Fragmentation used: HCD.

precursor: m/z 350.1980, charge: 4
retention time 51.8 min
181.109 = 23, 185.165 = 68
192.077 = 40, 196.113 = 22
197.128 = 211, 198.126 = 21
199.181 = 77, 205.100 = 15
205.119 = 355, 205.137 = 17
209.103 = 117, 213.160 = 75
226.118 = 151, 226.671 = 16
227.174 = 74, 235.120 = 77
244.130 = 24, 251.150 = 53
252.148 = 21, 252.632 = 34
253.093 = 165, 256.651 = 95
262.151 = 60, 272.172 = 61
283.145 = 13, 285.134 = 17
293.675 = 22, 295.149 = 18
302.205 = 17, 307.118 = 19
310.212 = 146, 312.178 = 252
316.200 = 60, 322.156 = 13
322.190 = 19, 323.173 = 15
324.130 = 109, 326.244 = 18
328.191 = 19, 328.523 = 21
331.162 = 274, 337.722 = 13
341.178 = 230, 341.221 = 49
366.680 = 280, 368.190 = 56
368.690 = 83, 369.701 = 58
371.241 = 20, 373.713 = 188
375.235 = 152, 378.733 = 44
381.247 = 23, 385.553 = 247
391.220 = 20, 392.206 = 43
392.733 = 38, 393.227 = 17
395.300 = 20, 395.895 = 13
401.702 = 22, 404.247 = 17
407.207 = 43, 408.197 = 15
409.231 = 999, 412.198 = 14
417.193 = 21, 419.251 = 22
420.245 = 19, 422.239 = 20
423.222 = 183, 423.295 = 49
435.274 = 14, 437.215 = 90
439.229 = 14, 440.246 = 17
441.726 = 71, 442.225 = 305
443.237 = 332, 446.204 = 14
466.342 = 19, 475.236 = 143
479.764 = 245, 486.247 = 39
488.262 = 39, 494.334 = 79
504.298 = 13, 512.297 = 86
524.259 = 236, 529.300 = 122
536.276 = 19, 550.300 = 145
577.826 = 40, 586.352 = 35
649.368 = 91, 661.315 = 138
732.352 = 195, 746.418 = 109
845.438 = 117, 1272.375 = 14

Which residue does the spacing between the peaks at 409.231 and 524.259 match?
Gap of 115.028 observed, consistent with residue mass 115.027 for asparagine (N) with deamidation.

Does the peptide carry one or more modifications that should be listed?
Yes. To report: deamidation on N10.

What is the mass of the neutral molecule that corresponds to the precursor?
It is 1396.763 Da, since (m/z − 1.00728) × 4 gives that value.

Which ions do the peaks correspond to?
- y2+ +HR, 312.178
- y3+ +P, 409.231
- y3++, 205.119
- y4+ +N(deam), 524.259
- y5+ +H, 661.315
- y5++, 331.162
- y6+ +A, 732.352
- y6++, 366.680
- y7+ +L, 845.438
- y7++, 423.222
- y8++ +L, 479.764
- y9++ +V, 529.300
- y10++ +P, 577.826
- y10+++, 385.553
- b3+ +GSV, 244.130
- b4+ +P, 341.178
- b5+ +V, 440.246
- y2-NH3+, 295.149
- y3-H2O+, 391.220
- y3-NH3+, 392.206
- b3-H2O+, 226.118
- b4-H2O+, 323.173
- b5-H2O+, 422.239
- int(AH-CO), 181.109
- int(VL-CO), 185.165
- int(VP), 197.128
- int(LL-CO), 199.181
- int(AH), 209.103
- int(VL), 213.160
- int(LL), 227.174
- int(PH), 235.120
- int(HN(deam)), 253.093
- int(PVL), 310.212
- int(LAH), 322.190
- int(AHN(deam)), 324.130
- int(VLL), 326.244
- int(PVLL), 423.295
- int(LLAH), 435.274
- int(LAHN(deam)), 437.215
- int(PVLLA), 494.334

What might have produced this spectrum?
GSVPVLLAHN(deam)PHR - near certain

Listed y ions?
y2, y3, y4, y5, y6, y7, y8, y9 and y10.